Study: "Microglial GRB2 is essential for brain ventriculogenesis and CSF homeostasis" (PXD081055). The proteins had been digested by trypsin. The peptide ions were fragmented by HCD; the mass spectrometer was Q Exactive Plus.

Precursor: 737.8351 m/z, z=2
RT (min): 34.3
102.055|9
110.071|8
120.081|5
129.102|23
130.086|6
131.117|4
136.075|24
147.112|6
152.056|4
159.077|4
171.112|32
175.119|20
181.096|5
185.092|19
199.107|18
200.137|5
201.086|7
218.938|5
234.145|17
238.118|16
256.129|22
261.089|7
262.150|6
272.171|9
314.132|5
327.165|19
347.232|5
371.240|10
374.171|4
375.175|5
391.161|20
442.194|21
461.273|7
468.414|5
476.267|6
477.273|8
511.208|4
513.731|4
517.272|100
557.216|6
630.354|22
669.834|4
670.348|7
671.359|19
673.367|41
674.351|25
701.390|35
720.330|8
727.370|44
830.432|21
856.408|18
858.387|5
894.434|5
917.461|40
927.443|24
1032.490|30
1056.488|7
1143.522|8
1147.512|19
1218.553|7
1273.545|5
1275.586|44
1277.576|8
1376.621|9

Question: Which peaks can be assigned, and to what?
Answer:
Imm-E 102.055
y(1) 175.119
b(2)-H2O 185.092
y(2) 272.171
b(3)-H2O 314.132
y(3) 371.240
y(6) 670.348
y(7) 727.370
y(8) 856.408
y(9) 927.443
y(10) 1056.488
y(11) 1143.522

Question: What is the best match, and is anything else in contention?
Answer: {"TTESEAEGPSDVPR": "99%"}

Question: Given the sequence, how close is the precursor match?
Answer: Taking 737.8364 as the calculated m/z, the error equals -1.8 ppm.